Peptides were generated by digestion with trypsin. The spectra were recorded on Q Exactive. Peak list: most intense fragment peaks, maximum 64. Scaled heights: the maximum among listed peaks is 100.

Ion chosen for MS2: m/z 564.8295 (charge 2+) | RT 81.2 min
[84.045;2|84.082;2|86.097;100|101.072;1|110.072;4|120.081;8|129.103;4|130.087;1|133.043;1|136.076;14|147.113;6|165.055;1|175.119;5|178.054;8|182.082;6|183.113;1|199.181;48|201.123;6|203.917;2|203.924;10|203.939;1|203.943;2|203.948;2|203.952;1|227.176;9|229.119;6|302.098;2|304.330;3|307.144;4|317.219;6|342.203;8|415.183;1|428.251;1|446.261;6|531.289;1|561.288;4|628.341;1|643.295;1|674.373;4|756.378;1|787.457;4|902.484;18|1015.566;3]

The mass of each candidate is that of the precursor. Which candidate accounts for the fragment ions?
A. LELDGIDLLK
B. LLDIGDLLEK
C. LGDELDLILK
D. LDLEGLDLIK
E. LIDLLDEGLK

Choice E, LIDLLDEGLK. Matches among the b and y ions: 3 for A, 7 for B, 5 for C, 6 for D and 10 for E.

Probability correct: 99%
Identified fragments:
Imm-L/I: 86.097
a2: 199.181
y8: 902.484
b2: 227.176
b3: 342.203
y1: 147.113
internal ID: 229.119
y3: 317.219
internal ID-CO: 201.123
y4: 446.261
y5: 561.288
y7: 787.457
y6: 674.373
y1-H2O: 129.103
y9: 1015.566
internal DEG: 302.098
Imm-E-H2O: 84.045
Imm-K-NH3: 84.082
y4-H2O: 428.251
internal LDEG: 415.183
y1-NH3: 130.087